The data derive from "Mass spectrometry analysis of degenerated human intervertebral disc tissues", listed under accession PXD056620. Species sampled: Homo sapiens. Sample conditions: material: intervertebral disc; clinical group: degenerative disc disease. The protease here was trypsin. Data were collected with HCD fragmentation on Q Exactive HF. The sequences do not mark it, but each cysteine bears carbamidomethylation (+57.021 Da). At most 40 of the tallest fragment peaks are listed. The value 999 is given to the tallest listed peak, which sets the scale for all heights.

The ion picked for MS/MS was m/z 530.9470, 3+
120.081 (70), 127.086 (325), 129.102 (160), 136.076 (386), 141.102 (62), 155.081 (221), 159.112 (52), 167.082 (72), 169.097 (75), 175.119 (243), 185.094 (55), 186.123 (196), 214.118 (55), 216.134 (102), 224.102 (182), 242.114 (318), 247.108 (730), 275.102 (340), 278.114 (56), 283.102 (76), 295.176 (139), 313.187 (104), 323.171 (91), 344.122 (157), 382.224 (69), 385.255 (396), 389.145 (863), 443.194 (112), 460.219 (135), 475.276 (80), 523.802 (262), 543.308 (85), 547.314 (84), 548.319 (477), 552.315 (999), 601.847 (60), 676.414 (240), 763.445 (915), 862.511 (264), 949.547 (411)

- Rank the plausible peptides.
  {"(-17.03)-QYNVGPSVSKYPLR": "99%"}

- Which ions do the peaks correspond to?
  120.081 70 none
127.086 325 internal GP-CO
129.102 160 none
136.076 386 Imm-Y
141.102 62 none
155.081 221 internal GP
159.112 52 none
167.082 72 none
169.097 75 none
175.119 243 y1
185.094 55 none
186.123 196 internal NV-CO
214.118 55 internal NV
216.134 102 internal SK
224.102 182 internal GPS-H2O
242.114 318 internal GPS
247.108 730 a2
275.102 340 b2
278.114 56 internal YN
283.102 76 none
295.176 139 none
313.187 104 none
323.171 91 none
344.122 157 none
382.224 69 y6(2+)
385.255 396 y3
389.145 863 b3
443.194 112 none
460.219 135 none
475.276 80 y8(2+)
523.802 262 y9(2+)
543.308 85 y10-H2O(2+)
547.314 84 none
548.319 477 y4
552.315 999 y10(2+)
601.847 60 y11(2+)
676.414 240 y5
763.445 915 y6
862.511 264 y7
949.547 411 y8

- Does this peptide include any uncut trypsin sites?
  The count is 1, after K10.

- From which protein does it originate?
  Fibronectin (FN1, P02751), residues 1041 to 1054.

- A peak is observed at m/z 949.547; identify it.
  Ion y8 is the peak at m/z 949.547: the last 8 residues (SVSKYPLR), charge 1+.